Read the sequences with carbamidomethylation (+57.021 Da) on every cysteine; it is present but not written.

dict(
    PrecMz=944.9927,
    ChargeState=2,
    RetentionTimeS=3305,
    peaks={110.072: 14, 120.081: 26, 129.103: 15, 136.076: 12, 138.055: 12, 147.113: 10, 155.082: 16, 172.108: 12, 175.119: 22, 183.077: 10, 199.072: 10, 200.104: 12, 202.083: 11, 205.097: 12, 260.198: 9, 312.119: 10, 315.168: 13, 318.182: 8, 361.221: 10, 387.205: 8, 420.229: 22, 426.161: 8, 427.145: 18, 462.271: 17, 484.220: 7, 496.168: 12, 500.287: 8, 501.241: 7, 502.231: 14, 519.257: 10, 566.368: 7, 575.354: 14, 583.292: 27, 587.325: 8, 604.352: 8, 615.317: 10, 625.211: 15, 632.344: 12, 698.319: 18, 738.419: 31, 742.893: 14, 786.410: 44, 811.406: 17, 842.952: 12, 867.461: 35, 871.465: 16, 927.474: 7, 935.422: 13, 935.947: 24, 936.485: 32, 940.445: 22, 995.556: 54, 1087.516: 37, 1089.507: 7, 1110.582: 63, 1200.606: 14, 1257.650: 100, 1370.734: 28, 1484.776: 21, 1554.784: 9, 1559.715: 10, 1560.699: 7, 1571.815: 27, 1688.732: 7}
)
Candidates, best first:
* FGISNLFDKEYLTSVR (confidence 0.99)
Calculated mass: 1887.9731 Da
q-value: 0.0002
Peak identities: Imm-F 120.081, Imm-Y 136.076, y1 175.119, int(SN) 202.083, b2 205.097, int(ISN) 315.168, b3 318.182, y3 361.221, b4-H2O 387.205, y4 462.271, b5-NH3 502.231, b5 519.257, y5 575.354, b6-NH3 615.317, b6 632.344, y6 738.419, y12++ 742.893, y13++ 786.410, y14++ 842.952, y7 867.461, y15++ 871.465, precursor-NH3++ 936.485, y8 995.556, y9 1110.582, y10 1257.650, y11 1370.734, y12 1484.776, y13-NH3 1554.784, y13 1571.815

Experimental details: The protein sample was treated with trypsin for digestion. Setup: Orbitrap Fusion Lumos, HCD.